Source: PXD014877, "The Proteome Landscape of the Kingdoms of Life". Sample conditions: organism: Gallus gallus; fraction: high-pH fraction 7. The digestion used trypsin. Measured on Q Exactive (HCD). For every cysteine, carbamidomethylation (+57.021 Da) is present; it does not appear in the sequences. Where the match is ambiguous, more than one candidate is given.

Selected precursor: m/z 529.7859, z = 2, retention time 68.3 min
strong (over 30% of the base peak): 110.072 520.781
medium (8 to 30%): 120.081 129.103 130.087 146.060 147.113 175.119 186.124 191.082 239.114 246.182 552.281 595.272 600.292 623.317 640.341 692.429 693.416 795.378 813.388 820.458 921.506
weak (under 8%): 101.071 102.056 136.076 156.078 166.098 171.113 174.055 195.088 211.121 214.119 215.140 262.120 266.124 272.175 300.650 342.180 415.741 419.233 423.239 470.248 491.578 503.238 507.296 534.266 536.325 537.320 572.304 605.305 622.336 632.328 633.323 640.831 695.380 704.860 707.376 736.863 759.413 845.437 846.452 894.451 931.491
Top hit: HTLAEAW[+3.9949]VK [90%]
Mods: oxidation to kynurenine on W7
Calculated mass: 1057.5556 Da
Explained intensity: 55%
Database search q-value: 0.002
From protein: 60S ribosomal export protein NMD3 (NMD3, E1BTL9)
Order taken from the database: none
Ion assignments:
102.06 → Imm-E
110.07 → Imm-H
129.10 → y1-H2O
130.09 → y1-NH3
147.11 → y1
211.12 → a2
215.14 → internal TL
239.11 → b2
246.18 → y2
262.12 → internal AW[+3.9949]
419.23 → y3-NH3
423.24 → b4
507.30 → y4
520.78 → precursor-H2O++
534.27 → b5-H2O
552.28 → b5
605.31 → b6-H2O
623.32 → b6
707.38 → y6
795.38 → b7-H2O
813.39 → b7
820.46 → y7
894.45 → b8-H2O
921.51 → y8